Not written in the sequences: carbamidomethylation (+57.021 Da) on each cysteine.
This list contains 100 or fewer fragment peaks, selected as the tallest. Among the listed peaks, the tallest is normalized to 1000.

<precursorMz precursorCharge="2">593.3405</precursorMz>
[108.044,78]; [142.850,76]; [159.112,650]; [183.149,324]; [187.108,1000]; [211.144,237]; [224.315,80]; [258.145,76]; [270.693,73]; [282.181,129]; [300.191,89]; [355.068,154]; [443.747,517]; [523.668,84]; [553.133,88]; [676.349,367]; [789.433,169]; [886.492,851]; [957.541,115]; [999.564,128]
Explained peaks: a2 (159.112); LP-28 internal (183.149); b2 (187.108); LP internal (211.144); y2-18 (258.145); b3-18 (282.181); b3 (300.191); y8^2 (443.747); y6 (676.349); y7 (789.433); y8 (886.492); y9 (999.564)
Call: SVLPIATDLEK
Confidence in the match: highly likely, 90%
Chemical formula: C53H92N12O18; Theoretical neutral mass: 1184.6653 Da; Error: +1.0 ppm; Bonds covered: 4 of 10; Protein: Rhodanese domain-containing protein (LOC112279044, A0A2K1L285); Order taken from the database: S1-V2, A6-K11

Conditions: Sample origin: Physcomitrium patens. Conditions of this sample: material: protonema; treatment: high light; time: 1 h; mixed genotypes: wild type background (plastid roGFP2 sensor line) and gr1 knockout. Enzymatic digestion was performed using trypsin. Mass spectrometer Q Exactive, fragmentation HCD.